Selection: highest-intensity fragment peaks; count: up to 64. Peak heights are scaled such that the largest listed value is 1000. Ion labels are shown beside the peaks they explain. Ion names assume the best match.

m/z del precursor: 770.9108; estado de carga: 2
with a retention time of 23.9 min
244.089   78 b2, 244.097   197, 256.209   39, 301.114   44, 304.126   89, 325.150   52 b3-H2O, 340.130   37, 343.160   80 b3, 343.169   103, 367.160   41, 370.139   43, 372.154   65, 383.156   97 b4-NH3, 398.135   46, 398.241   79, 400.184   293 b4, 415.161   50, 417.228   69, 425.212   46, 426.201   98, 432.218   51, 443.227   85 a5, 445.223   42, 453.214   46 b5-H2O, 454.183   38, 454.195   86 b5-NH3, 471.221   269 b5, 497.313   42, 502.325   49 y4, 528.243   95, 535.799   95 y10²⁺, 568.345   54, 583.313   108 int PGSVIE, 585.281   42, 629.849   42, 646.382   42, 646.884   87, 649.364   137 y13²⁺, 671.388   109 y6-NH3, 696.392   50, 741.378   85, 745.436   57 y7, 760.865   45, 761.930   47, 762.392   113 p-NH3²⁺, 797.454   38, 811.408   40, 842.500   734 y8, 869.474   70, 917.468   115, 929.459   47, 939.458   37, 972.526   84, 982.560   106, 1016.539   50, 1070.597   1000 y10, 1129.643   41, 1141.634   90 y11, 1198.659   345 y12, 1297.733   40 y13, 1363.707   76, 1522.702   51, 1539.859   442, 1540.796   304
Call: NEVGAPMPGSVIEIK 0.99
Formula: C67H113N17O22S; Calculated monoisotopic mass: 1539.7967 Da; Matched intensity: 54%; Bond coverage: 7 of 14; Residues the ladder does not order: N1-E2, P6-M7, G9-V11, I12-K15

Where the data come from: Proteolysis was carried out with trypsin. The data come from timsTOF Pro.